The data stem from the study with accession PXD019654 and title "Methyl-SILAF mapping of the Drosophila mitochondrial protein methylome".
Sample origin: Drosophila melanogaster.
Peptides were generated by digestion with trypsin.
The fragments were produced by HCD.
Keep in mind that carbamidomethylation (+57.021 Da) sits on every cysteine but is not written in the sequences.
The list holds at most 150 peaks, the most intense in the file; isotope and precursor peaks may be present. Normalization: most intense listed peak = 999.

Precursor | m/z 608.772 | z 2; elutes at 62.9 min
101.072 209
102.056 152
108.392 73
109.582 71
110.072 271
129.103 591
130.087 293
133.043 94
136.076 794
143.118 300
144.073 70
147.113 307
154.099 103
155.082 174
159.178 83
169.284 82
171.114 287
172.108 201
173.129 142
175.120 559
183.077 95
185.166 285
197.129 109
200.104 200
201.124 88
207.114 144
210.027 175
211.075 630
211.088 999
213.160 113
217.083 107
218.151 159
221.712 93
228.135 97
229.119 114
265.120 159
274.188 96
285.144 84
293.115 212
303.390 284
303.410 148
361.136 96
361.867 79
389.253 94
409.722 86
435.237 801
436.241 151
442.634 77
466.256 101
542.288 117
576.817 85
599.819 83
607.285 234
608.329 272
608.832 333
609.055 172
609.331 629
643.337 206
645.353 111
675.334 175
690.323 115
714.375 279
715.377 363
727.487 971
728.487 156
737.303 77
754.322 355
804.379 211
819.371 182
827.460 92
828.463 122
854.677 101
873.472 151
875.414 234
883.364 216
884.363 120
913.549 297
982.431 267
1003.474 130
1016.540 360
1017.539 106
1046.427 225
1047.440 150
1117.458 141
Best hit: VAYEM[+15.9949]GDPYR (confident)
Bond coverage: 6 of 9
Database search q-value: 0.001
Species: Drosophila melanogaster
Observed mass: 1215.529 Da
Peak identities: 102.056 imm. E, 136.076 imm. Y, 143.118 a2, 171.114 b2, 175.120 y1, 435.237 y3, 436.241 y3 isotope, 690.323 y6-CH4SO, 737.303 y6-NH3, 754.322 y6, 819.371 y7-CH4SO, 883.364 y7, 884.363 y7 isotope, 982.431 y8-CH4SO, 1046.427 y8, 1117.458 y9
Probable co-eluting peptide: QATSIATHMVR, 2+, precursor 607.82. Ions: 200.104 b2, 274.188 y2, 542.288 y4, 643.337 y5, 714.375 y6, 827.460 y7